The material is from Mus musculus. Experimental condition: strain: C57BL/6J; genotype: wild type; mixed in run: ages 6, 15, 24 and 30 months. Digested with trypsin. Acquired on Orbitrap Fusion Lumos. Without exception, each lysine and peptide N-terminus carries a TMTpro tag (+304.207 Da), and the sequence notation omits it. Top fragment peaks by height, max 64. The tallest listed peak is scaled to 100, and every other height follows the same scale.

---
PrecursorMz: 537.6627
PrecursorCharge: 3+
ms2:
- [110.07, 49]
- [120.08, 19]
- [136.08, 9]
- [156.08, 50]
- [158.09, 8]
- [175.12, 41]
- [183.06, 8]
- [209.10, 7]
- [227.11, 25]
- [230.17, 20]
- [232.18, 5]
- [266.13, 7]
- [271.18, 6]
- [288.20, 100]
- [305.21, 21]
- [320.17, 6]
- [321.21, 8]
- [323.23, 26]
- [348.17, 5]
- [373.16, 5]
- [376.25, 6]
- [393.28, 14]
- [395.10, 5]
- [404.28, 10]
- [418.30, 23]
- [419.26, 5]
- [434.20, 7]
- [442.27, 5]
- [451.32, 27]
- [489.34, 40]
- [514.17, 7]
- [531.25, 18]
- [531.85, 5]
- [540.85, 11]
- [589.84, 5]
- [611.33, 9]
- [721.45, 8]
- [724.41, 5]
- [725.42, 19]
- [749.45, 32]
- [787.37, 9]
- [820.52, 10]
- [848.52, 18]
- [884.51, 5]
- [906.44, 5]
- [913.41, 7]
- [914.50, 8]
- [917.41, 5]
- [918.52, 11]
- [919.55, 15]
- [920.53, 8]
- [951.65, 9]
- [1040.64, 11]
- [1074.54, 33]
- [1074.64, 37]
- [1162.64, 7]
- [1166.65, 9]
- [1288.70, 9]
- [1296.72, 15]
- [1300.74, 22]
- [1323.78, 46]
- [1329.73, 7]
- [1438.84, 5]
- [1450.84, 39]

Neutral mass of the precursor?
From (m/z − 1.00728) × 3 we get 1609.966 Da.

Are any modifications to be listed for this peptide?
None.

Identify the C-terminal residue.
Arginine, i.e. R.

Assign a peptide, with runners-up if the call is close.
{"TKLEQDLR": 0.95}

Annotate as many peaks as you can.
- y(1)-NH3, 158.09
- y(1), 175.12
- y(2)-NH3, 271.18
- y(2), 288.20
- tag ion, 305.21
- b(4) 2+, 540.85
- b(3), 951.65
- b(6), 1323.78

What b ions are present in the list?
b3, b4 and b6.

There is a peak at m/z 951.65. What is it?
The peak at m/z 951.65 is the ion b(3), which here means the first 3 residues (TKL), charge 1+.